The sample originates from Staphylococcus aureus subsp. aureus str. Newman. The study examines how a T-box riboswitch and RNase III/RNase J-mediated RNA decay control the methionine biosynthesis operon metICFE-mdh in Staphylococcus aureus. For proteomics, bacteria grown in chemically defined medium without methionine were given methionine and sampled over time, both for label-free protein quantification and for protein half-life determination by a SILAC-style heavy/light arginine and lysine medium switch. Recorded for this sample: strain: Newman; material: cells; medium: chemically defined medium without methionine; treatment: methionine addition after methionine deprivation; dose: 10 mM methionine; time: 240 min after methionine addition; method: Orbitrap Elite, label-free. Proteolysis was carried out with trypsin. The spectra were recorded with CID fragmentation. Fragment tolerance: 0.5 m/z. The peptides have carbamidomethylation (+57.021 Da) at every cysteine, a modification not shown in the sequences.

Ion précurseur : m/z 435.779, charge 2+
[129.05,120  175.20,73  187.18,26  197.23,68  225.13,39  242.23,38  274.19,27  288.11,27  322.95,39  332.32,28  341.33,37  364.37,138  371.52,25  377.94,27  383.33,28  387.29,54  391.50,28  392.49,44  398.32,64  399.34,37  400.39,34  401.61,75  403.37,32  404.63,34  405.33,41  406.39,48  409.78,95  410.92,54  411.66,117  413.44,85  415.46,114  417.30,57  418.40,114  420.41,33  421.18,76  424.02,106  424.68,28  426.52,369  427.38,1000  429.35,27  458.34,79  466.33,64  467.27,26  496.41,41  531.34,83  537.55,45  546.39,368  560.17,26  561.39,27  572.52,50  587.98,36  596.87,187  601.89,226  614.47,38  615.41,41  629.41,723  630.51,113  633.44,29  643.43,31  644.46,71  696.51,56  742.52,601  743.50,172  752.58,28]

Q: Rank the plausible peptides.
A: {"KLGNAVLR": 0.99}

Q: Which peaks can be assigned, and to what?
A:
* 175.20 = y1
* 387.29 = y3
* 458.34 = y4
* 629.41 = y6
* 742.52 = y7
* 242.23 = b2
* 413.44 = b4
* 696.51 = b7
* 225.13 = b2-17
* 466.33 = b5-18
* 426.52 = p-18(2+)
* 630.51 = y6+i
* 743.50 = y7+i

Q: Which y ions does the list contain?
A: y1, y3, y4, y6 and y7.